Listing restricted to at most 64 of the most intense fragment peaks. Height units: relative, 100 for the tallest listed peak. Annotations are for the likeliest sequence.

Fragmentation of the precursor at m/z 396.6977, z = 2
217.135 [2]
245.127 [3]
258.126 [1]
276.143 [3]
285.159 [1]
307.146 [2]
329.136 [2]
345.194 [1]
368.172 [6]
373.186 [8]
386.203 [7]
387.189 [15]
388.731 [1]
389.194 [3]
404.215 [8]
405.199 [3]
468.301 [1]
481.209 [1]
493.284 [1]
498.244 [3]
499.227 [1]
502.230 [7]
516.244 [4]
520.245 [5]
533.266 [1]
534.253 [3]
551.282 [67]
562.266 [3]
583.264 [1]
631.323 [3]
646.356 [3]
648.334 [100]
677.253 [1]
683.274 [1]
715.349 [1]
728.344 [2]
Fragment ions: 404.215 -> y(3) +QEK; 551.282 -> y(4) +F; 276.143 -> y(4)²⁺; 648.334 -> y(5) +P; 386.203 -> y(3)-H2O; 387.189 -> y(3)-NH3; 533.266 -> y(4)-H2O; 534.253 -> y(4)-NH3; 499.227 -> b(5)-H2O; 217.135 -> internal-PF-CO; 245.127 -> internal-PF; 373.186 -> internal-PFQ; 502.230 -> internal-PFQE
Peptide: GSPFQEK
Est. probability: 0.80
Precursor neutral mass: 791.381 Da

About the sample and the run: Origin (species): Mus musculus. Experimental condition: extract: BONCAT-labelled protein enrichment (DBCO beads). Peptides were produced with trypsin as the protease. MS used: timsTOF Pro.